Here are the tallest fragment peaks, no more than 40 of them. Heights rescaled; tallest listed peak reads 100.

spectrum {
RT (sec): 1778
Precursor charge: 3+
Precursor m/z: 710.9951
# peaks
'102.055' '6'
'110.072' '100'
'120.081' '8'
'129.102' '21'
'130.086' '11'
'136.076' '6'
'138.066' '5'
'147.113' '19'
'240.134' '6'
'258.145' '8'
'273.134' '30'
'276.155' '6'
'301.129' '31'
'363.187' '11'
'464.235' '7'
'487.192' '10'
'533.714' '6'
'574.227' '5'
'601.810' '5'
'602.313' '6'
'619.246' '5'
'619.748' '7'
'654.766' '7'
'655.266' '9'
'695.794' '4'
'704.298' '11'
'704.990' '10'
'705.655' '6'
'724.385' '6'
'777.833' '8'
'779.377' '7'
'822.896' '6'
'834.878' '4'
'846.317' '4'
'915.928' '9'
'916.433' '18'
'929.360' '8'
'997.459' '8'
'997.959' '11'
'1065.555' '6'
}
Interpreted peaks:
  147.113 y1
  276.155 y2
  363.187 y3
  464.235 y4
  724.385 y6
  1065.555 y10
  601.810 y11^2+
  779.377 y14^2+
  822.896 y15^2+
  915.928 y17^2+
  997.459 y18^2+
  301.129 b2
  487.192 b4
  574.227 b5
  929.360 b8
  533.714 b9^2+
  619.246 b11^2+
  654.766 b12^2+
  704.298 b13^2+
  777.833 b14^2+
  129.102 y1-H2O
  130.086 y1-NH3
  258.145 y2-H2O
  273.134 a2
  704.990 parent-H2O^3+
  102.055 Imm-E
  110.072 Imm-H
  120.081 Imm-F
  136.076 Imm-Y
  602.313 y11^2+ 13C
  619.748 b11^2+ 13C
  655.266 b12^2+ 13C
  916.433 y17^2+ 13C
  997.959 y18^2+ 13C
Candidate: HYADSPEEHGNAVFITSEK (99%)
Modifications: none
Molecular formula: C93H135N25O33
Precursor error: -0.9 ppm
Share of listed intensity explained: 94%
Bonds covered: 14 of 18
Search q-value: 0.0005
Organism: Bacillus subtilis
Stretches of unproven order: A3-D4, P6-E8, G10-N11

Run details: Organism(s): Bacillus subtilis subsp. subtilis str. 168. Sample details: strain: 168; material: cell debris (insoluble fraction); treatment: in-cell crosslinking with DSSO; fraction: SCX 14. Protease: trypsin. Note that the instrument was Q Exactive HF.